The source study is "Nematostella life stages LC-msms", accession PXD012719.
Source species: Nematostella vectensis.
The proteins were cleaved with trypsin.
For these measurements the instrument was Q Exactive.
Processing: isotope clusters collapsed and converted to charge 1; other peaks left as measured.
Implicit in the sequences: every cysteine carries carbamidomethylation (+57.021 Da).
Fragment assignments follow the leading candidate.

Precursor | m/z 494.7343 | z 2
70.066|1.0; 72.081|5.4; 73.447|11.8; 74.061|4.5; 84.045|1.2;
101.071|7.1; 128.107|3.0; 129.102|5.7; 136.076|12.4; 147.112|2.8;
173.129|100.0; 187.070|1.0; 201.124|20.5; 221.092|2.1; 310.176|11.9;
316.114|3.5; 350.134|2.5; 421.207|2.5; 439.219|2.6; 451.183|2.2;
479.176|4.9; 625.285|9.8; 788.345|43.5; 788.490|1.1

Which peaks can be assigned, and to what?
* 72.08 = Imm-V
* 74.06 = a1
* 84.05 = Imm-E-H2O
* 129.10 = y1-H2O
* 136.08 = Imm-Y
* 147.11 = y1
* 173.13 = a2
* 187.07 = int(GE)
* 201.12 = b2
* 221.09 = int(YG)
* 310.18 = y2
* 316.11 = int(GEE)
* 350.13 = int(YGE)
* 421.21 = b4
* 439.22 = y3
* 479.18 = int(YGEE)
* 625.29 = y5
* 788.35 = y6

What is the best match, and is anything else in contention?
1. TVYGEEYK, confident